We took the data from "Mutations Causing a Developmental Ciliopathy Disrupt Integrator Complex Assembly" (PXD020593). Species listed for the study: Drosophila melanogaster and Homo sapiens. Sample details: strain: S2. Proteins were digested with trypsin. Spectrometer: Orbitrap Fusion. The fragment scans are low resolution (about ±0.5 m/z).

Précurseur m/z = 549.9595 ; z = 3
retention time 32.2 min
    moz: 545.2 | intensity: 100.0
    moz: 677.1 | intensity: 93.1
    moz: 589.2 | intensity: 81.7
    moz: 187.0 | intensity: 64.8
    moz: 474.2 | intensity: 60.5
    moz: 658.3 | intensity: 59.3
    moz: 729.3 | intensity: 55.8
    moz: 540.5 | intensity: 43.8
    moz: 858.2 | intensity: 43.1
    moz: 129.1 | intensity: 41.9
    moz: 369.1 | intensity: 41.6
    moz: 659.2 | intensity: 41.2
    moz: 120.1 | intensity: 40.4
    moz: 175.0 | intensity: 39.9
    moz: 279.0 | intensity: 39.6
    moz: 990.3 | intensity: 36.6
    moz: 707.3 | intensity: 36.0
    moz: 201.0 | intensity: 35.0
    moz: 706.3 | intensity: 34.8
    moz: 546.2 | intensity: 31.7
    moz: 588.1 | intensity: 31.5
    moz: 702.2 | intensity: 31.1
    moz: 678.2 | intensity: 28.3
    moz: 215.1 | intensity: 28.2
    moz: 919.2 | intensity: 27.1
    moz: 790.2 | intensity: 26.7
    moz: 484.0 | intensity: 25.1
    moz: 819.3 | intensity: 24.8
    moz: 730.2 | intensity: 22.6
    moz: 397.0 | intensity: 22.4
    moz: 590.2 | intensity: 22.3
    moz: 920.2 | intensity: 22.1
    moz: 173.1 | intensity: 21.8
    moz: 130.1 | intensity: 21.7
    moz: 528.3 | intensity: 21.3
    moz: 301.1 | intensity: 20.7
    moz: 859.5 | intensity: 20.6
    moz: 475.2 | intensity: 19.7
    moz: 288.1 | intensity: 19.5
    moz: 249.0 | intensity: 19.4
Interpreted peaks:
m/z 175.0: y1 +R
m/z 288.1: y2 +L
m/z 474.2: y3 +W
m/z 545.2: y4 +A
m/z 658.3: y5 +I
m/z 729.3: y6 +A
m/z 858.2: y7 +E
m/z 301.1: b2 +HY
m/z 677.1: b6
m/z 790.2: b7 +L
m/z 919.2: b8 +E
m/z 990.3: b9 +A
m/z 588.1: b5-H2O or b11++
m/z 120.1: F immonium
m/z 475.2: y3 M+1
m/z 546.2: y4 M+1
m/z 678.2: b6 M+1
m/z 730.2: y6 M+1
Rank 1: HYGFTALEAIAWLR [99%]
Modifications: none
Theoretical neutral mass: 1646.8569 Da
Error: -0.1 ppm
Intensity explained: 51%
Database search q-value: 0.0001
Species: Drosophila melanogaster
Precursor neutral mass: 1646.857 Da
Order taken from the database: H1-Y2, G3-A6